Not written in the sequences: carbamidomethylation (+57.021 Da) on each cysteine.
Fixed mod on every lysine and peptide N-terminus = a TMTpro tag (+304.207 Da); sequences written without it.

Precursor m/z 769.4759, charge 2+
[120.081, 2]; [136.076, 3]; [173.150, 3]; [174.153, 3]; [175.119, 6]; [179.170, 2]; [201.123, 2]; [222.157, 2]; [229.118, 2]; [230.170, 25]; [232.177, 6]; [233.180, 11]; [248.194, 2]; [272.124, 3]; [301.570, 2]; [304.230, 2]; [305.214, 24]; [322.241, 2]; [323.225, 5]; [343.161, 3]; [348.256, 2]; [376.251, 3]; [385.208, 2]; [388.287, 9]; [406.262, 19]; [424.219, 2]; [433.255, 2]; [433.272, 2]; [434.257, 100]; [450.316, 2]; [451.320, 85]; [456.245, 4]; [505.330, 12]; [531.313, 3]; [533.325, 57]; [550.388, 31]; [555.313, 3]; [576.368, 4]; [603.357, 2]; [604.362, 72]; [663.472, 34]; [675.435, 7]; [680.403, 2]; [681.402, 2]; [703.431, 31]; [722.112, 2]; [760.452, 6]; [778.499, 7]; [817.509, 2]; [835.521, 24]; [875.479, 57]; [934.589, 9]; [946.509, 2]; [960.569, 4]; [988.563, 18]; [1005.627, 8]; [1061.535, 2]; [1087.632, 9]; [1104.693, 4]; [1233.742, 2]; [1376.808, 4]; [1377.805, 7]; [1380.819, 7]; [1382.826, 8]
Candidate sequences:
- EVAVGDIVK (firm, 99%)
Chemical formula: C57[13C]14H122N12[15N]4O20 | Intensity explained: 82% | Observed mass: 1536.937 Da
Explained peaks: int. DI-28 201.123; int. DI 229.118; int. VGD 272.124; whole tag 305.214; int. AVGD 343.161; int. VGDI 385.208; a1 406.262; b1 434.257; y1 451.320; a2 505.330; b2 533.325; y2 550.388; a3 576.368; b3 604.362; y3 663.472; a4 675.435; b4 703.431; b5 760.452; y4 778.499; y5-18 817.509; y5 835.521; b6 875.479; y6 934.589; a7 960.569; b7 988.563; y7 1005.627; b8 1087.632; y8 1104.693

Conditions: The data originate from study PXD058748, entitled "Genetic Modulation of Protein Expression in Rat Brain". The specimen is from Rattus norvegicus. Sample conditions: material: whole brain. Protease: trypsin. Note that the data were acquired on Orbitrap Fusion with HCD fragmentation.